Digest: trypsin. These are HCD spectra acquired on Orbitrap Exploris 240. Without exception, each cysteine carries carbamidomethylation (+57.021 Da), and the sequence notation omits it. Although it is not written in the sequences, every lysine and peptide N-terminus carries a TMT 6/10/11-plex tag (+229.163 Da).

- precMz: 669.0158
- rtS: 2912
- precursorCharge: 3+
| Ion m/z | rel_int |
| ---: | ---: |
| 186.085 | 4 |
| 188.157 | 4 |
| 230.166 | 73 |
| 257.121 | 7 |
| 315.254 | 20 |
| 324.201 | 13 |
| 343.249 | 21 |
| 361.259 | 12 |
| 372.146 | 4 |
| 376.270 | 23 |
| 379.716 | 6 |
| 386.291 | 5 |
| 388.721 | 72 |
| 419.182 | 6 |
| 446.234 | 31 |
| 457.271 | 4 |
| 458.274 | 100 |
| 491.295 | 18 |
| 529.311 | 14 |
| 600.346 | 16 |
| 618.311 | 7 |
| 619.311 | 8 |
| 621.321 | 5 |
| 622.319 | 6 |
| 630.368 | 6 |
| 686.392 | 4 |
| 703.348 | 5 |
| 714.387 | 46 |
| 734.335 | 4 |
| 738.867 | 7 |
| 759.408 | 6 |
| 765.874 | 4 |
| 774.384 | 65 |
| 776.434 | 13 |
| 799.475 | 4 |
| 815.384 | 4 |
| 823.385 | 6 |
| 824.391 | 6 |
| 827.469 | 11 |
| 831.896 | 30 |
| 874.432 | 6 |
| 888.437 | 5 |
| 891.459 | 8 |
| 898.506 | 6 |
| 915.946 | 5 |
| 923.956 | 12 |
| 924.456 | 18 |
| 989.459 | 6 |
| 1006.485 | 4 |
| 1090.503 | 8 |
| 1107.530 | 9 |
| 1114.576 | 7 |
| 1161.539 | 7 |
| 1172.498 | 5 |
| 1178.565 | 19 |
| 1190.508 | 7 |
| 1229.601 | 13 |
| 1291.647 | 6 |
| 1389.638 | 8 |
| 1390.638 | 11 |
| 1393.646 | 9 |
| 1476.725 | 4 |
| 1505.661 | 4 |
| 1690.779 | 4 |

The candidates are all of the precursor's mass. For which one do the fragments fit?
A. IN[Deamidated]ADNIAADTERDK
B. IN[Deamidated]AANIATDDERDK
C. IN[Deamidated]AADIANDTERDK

Best fit: B
How many b and y ions match? 14 for A, 26 for B and 16 for C.

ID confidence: 0.99
Fragment assignments:
| m/z | ion |
|---|---|
| 186.085 | internal AN |
| 230.166 | tag ion |
| 257.121 | internal AAN |
| 315.254 | a1 |
| 324.201 | y3++ |
| 343.249 | b1 |
| 372.146 | internal N[Deamidated]AAN |
| 376.270 | y1 |
| 379.716 | y4-H2O++ |
| 388.721 | y4++ |
| 446.234 | y5++ |
| 458.274 | b2 |
| 491.295 | y2 |
| 529.311 | b3 |
| 600.346 | b4 |
| 630.368 | y3-NH3 |
| 686.392 | a5 |
| 703.348 | y10++ |
| 714.387 | b5 |
| 738.867 | y11++ |
| 759.408 | y4-NH3 |
| 765.874 | y12-NH3++ |
| 774.384 | y12++ |
| 776.434 | y4 |
| 799.475 | a6 |
| 815.384 | b13++ |
| 823.385 | y13-NH3++ |
| 827.469 | b6 |
| 831.896 | y13++ |
| 874.432 | y5-NH3 |
| 891.459 | y5 |
| 898.506 | b7 |
| 989.459 | y6-NH3 |
| 1006.485 | y6 |
| 1090.503 | y7-NH3 |
| 1107.530 | y7 |
| 1114.576 | b9 |
| 1161.539 | y8-NH3 |
| 1178.565 | y8 |
| 1229.601 | b10 |
| 1291.647 | y9 |
| 1476.725 | y11 |